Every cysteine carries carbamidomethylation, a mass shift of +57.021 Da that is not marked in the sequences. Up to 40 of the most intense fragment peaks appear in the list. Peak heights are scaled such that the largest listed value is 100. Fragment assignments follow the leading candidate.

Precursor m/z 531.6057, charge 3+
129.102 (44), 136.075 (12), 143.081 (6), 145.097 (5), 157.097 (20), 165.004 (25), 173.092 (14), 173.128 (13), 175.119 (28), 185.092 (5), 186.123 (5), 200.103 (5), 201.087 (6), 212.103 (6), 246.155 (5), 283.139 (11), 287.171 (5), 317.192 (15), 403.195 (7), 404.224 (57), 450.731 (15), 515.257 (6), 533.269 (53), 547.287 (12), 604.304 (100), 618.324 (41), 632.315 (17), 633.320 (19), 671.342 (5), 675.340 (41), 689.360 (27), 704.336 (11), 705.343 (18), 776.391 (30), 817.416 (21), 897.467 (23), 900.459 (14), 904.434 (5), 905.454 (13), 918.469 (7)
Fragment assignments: 175.119 = y1+ +R | 246.155 = y2+ +A | 317.192 = y3+ +A | 404.224 = y4+ +S | 533.269 = y5+ +E | 604.304 = y6+ +A | 675.340 = y7+ +A | 776.391 = y8+ +T | 186.123 = b2+ +KG | 287.171 = b3+ +T | 547.287 = b5+ +PY | 618.324 = b6+ +A | 689.360 = b7+ +A | 817.416 = b8+ +Q | 918.469 = b9+ +T | 515.257 = y5-H2O+ | 900.459 = b9-H2O+ | 450.731 = b9-H2O++ | 143.081 = AA internal | 145.097 = TA-CO internal | 173.092 = TA internal | 200.103 = AQ internal | 201.087 = AE internal | 403.195 = PYAA internal | 136.075 = immonium Y
Best match: KGTPYAAQTAAESAAR
Match probability: 0.99
Mods: none
Formula: C67H109N21O24
Theoretical neutral mass: 1591.7954 Da
Share of listed intensity explained: 69%
Order taken from the database: K1-G2, P4-Y5

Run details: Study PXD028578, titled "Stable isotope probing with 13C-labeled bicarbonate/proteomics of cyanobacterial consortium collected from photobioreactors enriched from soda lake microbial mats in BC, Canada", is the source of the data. Biological source: Phormidium sp. OSCR. Sample details: material: cell pellet; treatment: 13C-bicarbonate (2% 13C); setting: stirred photobioreactor, 16:8 h light:dark. Enzyme used for proteolysis: trypsin. MS instrument: Q Exactive | fragmentation: HCD.